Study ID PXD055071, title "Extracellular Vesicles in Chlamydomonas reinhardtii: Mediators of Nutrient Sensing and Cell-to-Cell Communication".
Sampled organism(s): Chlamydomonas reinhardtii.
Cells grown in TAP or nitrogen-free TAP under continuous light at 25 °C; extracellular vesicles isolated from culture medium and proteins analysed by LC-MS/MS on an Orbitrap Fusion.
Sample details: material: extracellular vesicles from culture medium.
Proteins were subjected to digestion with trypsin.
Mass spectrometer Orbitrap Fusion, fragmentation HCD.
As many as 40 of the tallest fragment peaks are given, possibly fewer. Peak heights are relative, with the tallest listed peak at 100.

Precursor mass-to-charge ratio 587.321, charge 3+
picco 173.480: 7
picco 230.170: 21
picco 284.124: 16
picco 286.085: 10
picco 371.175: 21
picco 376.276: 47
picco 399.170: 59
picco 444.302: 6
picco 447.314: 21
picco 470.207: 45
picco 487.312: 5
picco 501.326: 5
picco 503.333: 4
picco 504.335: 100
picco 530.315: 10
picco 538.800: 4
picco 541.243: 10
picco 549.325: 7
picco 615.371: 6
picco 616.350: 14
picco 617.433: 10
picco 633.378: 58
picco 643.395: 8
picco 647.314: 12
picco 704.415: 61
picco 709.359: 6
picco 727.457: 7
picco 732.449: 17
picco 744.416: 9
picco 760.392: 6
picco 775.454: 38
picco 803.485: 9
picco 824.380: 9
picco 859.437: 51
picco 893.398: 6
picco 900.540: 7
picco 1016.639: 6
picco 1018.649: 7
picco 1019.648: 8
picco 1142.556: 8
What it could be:
1) [TMT6plex]-TAQLTQQLTDANAR [fairly confident]
PTMs: a TMT 6/10/11-plex tag on the N-terminus
Chemical formula: C70[13C]4H127N22[15N]O26
Calculated monoisotopic mass: 1758.9427 Da
Intensity explained: 7%
Cleavages seen: 4 of 13
From protein: Uncharacterized protein (CHLRE_17g707900v5, A8IR98)
Peaks accounted for:
  230.170 cleaved tag
  530.315 b3+
  643.395 b4+
  647.314 y6+
  760.392 y7+